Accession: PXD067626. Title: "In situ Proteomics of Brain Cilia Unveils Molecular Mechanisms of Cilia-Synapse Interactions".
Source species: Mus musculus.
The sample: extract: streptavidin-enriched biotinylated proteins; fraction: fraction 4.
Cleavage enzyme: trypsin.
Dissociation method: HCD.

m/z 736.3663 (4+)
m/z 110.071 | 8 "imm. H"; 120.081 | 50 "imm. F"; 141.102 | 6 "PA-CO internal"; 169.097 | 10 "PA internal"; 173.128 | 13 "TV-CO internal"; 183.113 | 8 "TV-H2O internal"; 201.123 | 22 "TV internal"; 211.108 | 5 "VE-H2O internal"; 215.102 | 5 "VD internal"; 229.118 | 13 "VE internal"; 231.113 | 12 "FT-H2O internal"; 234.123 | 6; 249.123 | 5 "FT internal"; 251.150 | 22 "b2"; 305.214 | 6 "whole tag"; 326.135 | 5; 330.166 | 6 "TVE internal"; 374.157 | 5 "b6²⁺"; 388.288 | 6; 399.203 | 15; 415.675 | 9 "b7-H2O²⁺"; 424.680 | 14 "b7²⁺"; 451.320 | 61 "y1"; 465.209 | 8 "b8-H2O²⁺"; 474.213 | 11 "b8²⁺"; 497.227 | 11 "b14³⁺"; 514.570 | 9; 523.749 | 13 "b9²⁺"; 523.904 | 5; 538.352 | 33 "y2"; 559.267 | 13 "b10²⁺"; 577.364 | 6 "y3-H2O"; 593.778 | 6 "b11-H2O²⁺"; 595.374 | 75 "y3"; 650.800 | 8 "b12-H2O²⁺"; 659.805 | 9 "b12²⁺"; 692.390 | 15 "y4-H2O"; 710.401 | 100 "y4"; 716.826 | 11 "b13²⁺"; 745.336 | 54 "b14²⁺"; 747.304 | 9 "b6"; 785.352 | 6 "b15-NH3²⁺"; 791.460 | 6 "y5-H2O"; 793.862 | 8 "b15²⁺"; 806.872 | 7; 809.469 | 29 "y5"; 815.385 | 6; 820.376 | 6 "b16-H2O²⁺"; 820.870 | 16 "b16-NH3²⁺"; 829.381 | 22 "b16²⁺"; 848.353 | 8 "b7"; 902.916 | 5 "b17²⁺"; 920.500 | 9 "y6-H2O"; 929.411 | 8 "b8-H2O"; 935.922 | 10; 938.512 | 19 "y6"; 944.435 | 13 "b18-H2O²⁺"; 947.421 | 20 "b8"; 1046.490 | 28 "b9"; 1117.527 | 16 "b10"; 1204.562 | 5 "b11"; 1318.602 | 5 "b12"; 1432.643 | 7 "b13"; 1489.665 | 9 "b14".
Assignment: LHDEDHTVVASNNGPAFTVEVDGSK(+304.21)
How sure: high, 99%
Modifications: a TMTpro tag on K25
Calculated mass: 2941.4378 Da
Precursor mass error: -0.6 ppm
Backbone bonds with an ion: 19 of 24
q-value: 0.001
Protein: Propionyl-CoA carboxylase alpha chain, mitochondrial (Pcca, Q91ZA3)
Protein's organism: Mus musculus
Precursor neutral mass: 2941.436 Da
Stretches of unproven order: L1-H2, D3-H6, T18-V19